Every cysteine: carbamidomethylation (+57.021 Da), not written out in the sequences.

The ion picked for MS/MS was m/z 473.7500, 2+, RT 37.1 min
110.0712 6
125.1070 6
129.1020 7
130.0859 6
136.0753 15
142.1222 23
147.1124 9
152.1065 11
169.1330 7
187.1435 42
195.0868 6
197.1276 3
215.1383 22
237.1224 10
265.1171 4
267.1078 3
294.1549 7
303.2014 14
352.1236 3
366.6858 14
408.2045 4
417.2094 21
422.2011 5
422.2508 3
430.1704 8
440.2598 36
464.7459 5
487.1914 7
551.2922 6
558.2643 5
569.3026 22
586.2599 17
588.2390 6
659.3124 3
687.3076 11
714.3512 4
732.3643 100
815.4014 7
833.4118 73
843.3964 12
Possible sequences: {"LTYEHGVK": "99%"}
Modified residues: none
Theoretical neutral mass: 945.4920 Da
Matched intensity: 81%
Fragment annotation:
mz,ion
110.0712,immonium H
129.1020,y1-H2O
130.0859,y1-NH3
136.0753,immonium Y
147.1124,y1
187.1435,a2
195.0868,internal-HG
197.1276,b2-H2O
215.1383,b2
237.1224,internal-TY-CO
265.1171,internal-TY
267.1078,internal-EH
294.1549,internal-HGV
303.2014,y3
366.6858,y6²⁺
408.2045,y7-H2O²⁺
417.2094,y7²⁺
422.2508,y4-H2O
430.1704,internal-YEH
440.2598,y4
464.7459,precursor-H2O²⁺
487.1914,internal-YEHG
551.2922,y5-H2O
569.3026,y5
714.3512,y6-H2O
732.3643,y6
815.4014,y7-H2O
833.4118,y7

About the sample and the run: The origin of the sample is Homo sapiens. Peptides were fragmented with HCD.